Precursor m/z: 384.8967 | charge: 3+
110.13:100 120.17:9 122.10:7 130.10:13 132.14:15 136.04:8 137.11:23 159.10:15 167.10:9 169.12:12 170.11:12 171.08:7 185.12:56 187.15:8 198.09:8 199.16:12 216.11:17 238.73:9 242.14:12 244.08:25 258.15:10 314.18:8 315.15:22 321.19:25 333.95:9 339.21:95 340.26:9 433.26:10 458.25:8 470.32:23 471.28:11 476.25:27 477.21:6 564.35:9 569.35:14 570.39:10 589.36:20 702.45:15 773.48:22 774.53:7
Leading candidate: K(+8)GWALLHPGR(+10)
Certainty: 0.99
Modifications: a heavy SILAC label on K1 and a heavy SILAC label on R10
Elemental formula: C41[13C]12H83N11[15N]6O11
Monoisotopic mass: 1151.6683 Da
Share of listed intensity explained: 60%
Bond coverage: 7 of 9
Protein: Multifunctional procollagen lysine hydroxylase and glycosyltransferase LH3 (PLOD3, O60568)
Protein positions: 705-714
Species: Homo sapiens
Neutral mass: 1151.668 Da
Residues the ladder does not order: K1-W3
Peak identities:
110.13 100 H immonium
120.17 9 ?
122.10 7 ?
130.10 13 ?
132.14 15 ?
136.04 8 ?
137.11 23 ?
159.10 15 W immonium
167.10 9 y1-H2O+
169.12 12 ?
170.11 12 ?
171.08 7 ?
185.12 56 y1+
187.15 8 ?
198.09 8 ?
199.16 12 ?
216.11 17 ?
238.73 9 y4++
242.14 12 y2+
244.08 25 ?
258.15 10 ?
314.18 8 ?
315.15 22 ?
321.19 25 y3-H2O+
333.95 9 ?
339.21 95 y3+
340.26 9 ?
433.26 10 b4-H2O+
458.25 8 y4-H2O+
470.32 23 ?
471.28 11 ?
476.25 27 y4+
477.21 6 y4+ M+1
564.35 9 b5+
569.35 14 ?
570.39 10 ?
589.36 20 y5+
702.45 15 y6+
773.48 22 y7+
774.53 7 y7+ M+1

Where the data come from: Sample source (organism): Homo sapiens. The instrument was Orbitrap Fusion. MS2 resolution: low (0.5 m/z tolerance).